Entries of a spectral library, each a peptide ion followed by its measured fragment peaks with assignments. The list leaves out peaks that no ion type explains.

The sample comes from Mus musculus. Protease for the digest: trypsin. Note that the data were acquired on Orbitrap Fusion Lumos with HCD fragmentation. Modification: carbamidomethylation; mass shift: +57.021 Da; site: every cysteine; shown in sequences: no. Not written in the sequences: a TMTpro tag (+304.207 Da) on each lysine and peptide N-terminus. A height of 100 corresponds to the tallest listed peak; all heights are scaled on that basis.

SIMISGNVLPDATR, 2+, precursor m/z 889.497
• 175.119 — 44 = y1
• 305.214 — 52 = cleaved tag
• 347.204 — 100 = y3
• 392.246 — 62 = b1
• 505.331 — 45 = b2
• 542.255 — 22 = y5-NH3
• 559.285 — 38 = y5
• 636.371 — 48 = b3
• 749.456 — 28 = b4
• 1007.555 — 27 = b7
• 1029.539 — 35 = y10
Estimated confidence: very high, 99%